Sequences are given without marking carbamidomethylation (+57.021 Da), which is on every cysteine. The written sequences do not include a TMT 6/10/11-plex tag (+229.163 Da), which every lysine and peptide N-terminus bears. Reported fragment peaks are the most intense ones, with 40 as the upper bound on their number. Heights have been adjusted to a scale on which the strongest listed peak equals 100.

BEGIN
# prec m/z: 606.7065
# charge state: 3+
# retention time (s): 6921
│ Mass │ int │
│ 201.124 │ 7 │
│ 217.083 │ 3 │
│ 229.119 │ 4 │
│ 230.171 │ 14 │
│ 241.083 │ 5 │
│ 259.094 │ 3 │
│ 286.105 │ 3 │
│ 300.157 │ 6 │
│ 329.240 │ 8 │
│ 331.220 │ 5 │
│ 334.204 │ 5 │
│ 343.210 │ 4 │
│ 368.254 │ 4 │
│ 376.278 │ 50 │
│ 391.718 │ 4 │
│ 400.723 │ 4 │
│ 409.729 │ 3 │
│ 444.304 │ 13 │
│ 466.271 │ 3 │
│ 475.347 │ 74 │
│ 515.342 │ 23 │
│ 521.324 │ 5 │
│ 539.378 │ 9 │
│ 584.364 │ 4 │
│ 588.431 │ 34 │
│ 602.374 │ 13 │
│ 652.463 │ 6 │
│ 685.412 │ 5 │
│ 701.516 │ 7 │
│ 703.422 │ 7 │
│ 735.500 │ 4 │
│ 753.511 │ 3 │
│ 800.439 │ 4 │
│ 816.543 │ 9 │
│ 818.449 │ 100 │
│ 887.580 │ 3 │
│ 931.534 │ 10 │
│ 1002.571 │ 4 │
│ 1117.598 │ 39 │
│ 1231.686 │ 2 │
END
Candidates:
  TIASTDLADLLVK [secure, 99%]
Elemental formula: C76[13C]8H146N16[15N]2O25
Calculated monoisotopic mass: 1817.0916 Da
Explained intensity: 86%
Bonds covered: 12 of 12
Organism: Desulfitobacterium hafniense
Observed mass: 1817.098 Da
Annotation: 818.449 b6, 475.347 y2, 376.278 y1, 1117.598 b9, 588.431 y3, 515.342 b3, 230.171 tag ion, 602.374 b4, 444.304 b2, 931.534 b7, 816.543 y5, 201.124 internal-DL-CO, 701.516 y4, 703.422 b5, 300.157 internal-DLA, 331.220 b1, 685.412 b5-H2O, 229.119 internal-DL, 1002.571 b8, 584.364 b4-H2O, 800.439 b6-H2O, 217.083 internal-TD, 887.580 y6

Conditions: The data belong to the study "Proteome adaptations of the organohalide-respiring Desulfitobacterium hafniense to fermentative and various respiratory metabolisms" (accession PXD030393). Sampled organism(s): Desulfitobacterium hafniense DCB-2. Recorded for this sample: strain: DCB-2; material: cells; extract: OFF-Gel peptide fraction; fraction: 01. Digestion protease: trypsin. Instrument = Orbitrap Fusion Lumos; fragmentation = HCD.